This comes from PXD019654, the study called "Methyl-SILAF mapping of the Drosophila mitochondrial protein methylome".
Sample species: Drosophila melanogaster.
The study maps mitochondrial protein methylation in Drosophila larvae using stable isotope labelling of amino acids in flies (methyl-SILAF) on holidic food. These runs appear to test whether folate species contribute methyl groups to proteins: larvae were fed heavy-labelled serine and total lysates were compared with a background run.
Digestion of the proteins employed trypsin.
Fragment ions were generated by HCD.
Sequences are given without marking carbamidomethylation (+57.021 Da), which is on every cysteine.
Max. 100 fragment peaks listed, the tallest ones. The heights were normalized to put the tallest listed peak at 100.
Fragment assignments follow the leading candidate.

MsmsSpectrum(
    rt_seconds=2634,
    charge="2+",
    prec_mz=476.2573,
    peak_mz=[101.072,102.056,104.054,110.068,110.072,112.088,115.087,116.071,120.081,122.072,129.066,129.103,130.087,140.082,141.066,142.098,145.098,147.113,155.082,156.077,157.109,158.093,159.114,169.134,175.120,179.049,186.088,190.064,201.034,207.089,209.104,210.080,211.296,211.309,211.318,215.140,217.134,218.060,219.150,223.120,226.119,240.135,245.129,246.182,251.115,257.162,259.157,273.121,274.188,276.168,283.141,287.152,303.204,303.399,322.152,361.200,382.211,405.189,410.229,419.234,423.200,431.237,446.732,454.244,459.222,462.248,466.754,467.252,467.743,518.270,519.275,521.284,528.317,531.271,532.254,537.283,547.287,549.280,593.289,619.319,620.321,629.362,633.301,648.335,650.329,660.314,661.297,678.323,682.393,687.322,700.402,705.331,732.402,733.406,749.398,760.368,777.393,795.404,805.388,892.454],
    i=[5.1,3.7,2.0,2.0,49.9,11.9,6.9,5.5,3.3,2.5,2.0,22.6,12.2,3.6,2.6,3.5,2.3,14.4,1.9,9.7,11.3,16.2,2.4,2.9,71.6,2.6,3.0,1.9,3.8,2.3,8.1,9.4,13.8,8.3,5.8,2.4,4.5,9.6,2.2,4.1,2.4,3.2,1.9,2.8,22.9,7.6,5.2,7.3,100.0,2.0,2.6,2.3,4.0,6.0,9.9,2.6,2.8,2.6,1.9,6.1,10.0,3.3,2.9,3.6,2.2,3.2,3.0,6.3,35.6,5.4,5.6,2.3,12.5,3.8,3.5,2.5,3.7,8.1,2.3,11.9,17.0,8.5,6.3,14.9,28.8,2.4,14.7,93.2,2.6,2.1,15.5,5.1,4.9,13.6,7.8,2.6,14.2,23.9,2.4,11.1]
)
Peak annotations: 175.120 (y1 +R) | 274.188 (y2 +V) | 547.287 (y5 +GSE) | 648.335 (y6 +T) | 795.404 (y7 +F) | 462.248 (b4) | 549.280 (b5 +S) | 678.323 (b6 +E) | 777.393 (b7 +V) | 157.109 (y1-H2O) | 158.093 (y1-NH3) | 257.162 (y2-NH3) | 287.152 (b2-NH3) | 531.271 (b5-H2O) | 532.254 (b5-NH3) | 660.314 (b6-H2O) | 661.297 (b6-NH3) | 760.368 (b7-NH3) | 521.284 (a5) | 650.329 (a6) | 749.398 (a7) | 467.252 (parent-H2O²⁺) | 467.743 (parent-NH3²⁺) | 102.056 (Imm-E) | 112.088 (Imm-R-NH3) | 120.081 (Imm-F)
Shortlist:
1) RFTGSEVR - almost certain, 99%
Molecular formula: C40H66N14O13; Calculated monoisotopic mass: 950.4934 Da; Error: +7.0 ppm; Explained intensity: 51%; Backbone bonds with an ion: 7 of 7; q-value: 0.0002; Protein: Mitochondrial-processing peptidase subunit beta (UQCR-C1, Q9VFF0); Species: Drosophila melanogaster; Observed mass: 950.500 Da